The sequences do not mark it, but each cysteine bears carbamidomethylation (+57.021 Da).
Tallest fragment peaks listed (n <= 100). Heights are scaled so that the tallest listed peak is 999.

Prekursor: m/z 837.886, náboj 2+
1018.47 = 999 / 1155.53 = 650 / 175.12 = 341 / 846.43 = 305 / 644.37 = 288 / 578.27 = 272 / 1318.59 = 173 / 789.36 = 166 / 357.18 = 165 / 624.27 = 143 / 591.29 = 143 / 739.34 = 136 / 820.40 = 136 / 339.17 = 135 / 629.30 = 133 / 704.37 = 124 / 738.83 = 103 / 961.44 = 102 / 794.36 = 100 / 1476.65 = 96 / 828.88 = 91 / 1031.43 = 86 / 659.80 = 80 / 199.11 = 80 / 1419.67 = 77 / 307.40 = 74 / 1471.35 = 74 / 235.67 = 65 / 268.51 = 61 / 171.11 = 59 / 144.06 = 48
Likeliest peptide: PTGTYHGDSDLQLDR
Reliability: secure, 99%
Modified residues: none
Chemical formula: C70H107N21O27
Explained intensity: 77%
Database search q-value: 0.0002
Protein's organism: Homo sapiens
Observed mass: 1673.757 Da
Residues the ladder does not order: G3-T4, S9-D10, L11-D14
Fragment assignments: {"171.11": "a2", "175.12": "y1", "199.11": "b2", "339.17": "b4-18", "357.18": "b4", "578.27": "y10^2", "644.37": "y5", "659.80": "y11^2", "738.83": "y13^2", "739.34": "y13^2 isotope", "789.36": "y14^2", "828.88": "prec-18^2", "846.43": "y7", "961.44": "y8", "1018.47": "y9", "1155.53": "y10", "1318.59": "y11", "1476.65": "y13"}

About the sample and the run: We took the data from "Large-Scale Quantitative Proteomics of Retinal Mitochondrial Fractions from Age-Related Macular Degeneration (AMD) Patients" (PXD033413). Sample species: Homo sapiens. Sample conditions: material: retinal pigment epithelium, organelle-enriched fraction; clinical group: early AMD (Minnesota Grading System stage 2). Peptides were generated by digestion with trypsin. Note that the instrument was Orbitrap Fusion Lumos.